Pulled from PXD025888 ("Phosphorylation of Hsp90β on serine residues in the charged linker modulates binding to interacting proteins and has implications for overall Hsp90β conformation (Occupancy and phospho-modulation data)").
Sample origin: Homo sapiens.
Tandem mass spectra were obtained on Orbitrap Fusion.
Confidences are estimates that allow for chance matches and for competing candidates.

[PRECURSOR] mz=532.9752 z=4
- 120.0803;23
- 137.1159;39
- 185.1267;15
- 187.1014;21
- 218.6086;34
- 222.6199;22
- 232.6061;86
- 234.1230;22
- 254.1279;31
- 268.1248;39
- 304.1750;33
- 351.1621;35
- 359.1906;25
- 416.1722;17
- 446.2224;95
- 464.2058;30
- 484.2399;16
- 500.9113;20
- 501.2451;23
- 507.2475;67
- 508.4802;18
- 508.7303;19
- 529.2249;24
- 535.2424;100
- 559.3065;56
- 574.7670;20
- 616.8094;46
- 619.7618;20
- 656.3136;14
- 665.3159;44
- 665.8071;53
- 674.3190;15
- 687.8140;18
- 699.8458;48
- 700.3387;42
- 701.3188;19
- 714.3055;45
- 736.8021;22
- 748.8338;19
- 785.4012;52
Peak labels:
185.1267,y1 +R[Label:13C(6)15N(4)]
359.1906,y3 +SS
446.2224,y4 +S
559.3065,y5 +L
785.4012,y7 +PE
304.1750,b2 +R[Label:13C(6)15N(4)]H
464.2058,b3 +C[Carbamidomethyl]
232.6061,b3²⁺
535.2424,b4 +A
268.1248,b4²⁺
616.8094,y11-H3PO4²⁺
748.8338,y13-H3PO4²⁺
701.3188,b6-H3PO4
351.1621,b6-H3PO4²⁺
736.8021,b12-H3PO4²⁺
507.2475,a4
508.4802,prec-H3PO4⁴⁺
508.7303,prec-H3PO4⁴⁺ 13C
Sequence: R[Label:13C(6)15N(4)]HC[Carbamidomethyl]APS[Phospho]PDR[Label:13C(6)15N(4)]S[Phospho]PELSSSR[Label:13C(6)15N(4)]
Match probability: 99%
Mass error: +0.8 ppm
Intensity explained: 56%
Cleavages seen: 8 of 16
From protein: RNA-binding protein 15 (RBM15, Q96T37)
Location: 665-681
Protein's organism: Homo sapiens
Observed mass: 2127.872 Da
Order taken from the database: R1-H2, P5-S10, P11-E12